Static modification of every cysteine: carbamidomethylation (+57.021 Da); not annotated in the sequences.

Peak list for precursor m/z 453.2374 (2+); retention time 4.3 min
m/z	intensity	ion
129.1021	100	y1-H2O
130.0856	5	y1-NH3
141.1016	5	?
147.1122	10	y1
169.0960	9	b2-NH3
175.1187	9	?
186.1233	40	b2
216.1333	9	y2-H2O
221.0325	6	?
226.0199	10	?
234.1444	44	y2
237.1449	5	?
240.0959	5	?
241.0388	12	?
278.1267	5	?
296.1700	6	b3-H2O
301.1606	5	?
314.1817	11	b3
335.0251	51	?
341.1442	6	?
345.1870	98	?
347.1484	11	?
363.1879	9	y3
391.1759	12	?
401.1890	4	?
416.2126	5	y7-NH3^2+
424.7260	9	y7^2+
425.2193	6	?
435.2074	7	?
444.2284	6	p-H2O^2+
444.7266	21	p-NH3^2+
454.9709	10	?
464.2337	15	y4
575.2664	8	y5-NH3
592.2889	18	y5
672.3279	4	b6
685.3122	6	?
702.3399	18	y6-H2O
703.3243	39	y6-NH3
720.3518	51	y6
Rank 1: GKQQTESK
Certainty: very high, 99%
Other possibilities: none close
Mods: none; Theoretical neutral mass: 904.4614 Da; Explained intensity: 61%; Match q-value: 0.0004; Protein: Semenogelin-1 (SEMG1, P04279); Protein positions: 53-60; Organism: Homo sapiens; Precursor neutral mass: 904.460 Da; Order not shown by the fragments: none

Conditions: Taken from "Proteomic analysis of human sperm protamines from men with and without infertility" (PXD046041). The sample comes from Homo sapiens. Sample details: material: sperm; extract: acid-extracted protamines, gel bands of protamine 1 and 2. Enzyme used for proteolysis: trypsin. Acquisition instrument: Orbitrap Fusion Lumos.